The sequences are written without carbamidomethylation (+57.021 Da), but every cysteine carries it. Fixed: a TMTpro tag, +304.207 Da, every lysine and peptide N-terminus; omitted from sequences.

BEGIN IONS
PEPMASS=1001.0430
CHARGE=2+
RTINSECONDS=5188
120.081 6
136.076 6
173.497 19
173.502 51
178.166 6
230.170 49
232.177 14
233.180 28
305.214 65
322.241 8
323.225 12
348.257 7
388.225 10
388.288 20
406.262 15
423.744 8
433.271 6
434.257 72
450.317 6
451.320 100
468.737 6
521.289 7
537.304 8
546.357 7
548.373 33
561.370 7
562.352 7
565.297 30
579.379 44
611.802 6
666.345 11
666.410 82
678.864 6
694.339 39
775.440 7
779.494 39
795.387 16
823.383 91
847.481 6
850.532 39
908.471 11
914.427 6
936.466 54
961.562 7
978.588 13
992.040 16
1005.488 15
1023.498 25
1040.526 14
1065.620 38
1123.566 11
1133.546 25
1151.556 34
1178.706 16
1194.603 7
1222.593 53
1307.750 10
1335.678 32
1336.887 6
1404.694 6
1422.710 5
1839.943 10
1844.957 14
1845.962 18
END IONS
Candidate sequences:
  EMEELSQALSQK - 0.99
Modifications: only the fixed ones
Calculated mass: 2000.0745 Da
Mass error: -1.5 ppm
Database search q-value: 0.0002
Protein: Golgin B1 (Golgb1, G3V6A8)
Precursor neutral mass: 2000.071 Da
Order taken from the database: none
Explained peaks:
305.214	cleaved tag
406.262	a1
434.257	b1
451.320	y1
537.304	a2
561.370	y2-18
562.352	y2-17
565.297	b2
579.379	y2
666.345	a3
666.410	y3
694.339	b3
779.494	y4
795.387	a4
823.383	b4
850.532	y5
908.471	a5
936.466	b5
961.562	y6-17
978.588	y6
992.040	p-18(2+)
1005.488	b6-18
1023.498	b6
1065.620	y7
1123.566	a7
1133.546	b7-18
1151.556	b7
1178.706	y8
1194.603	a8
1222.593	b8
1307.750	y9
1335.678	b9
1404.694	b10-18
1422.710	b10

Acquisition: Taxonomy: Rattus norvegicus. Recorded for this sample: material: whole brain. The digesting enzyme was trypsin. Fragment spectra were generated by HCD and measured on Orbitrap Fusion.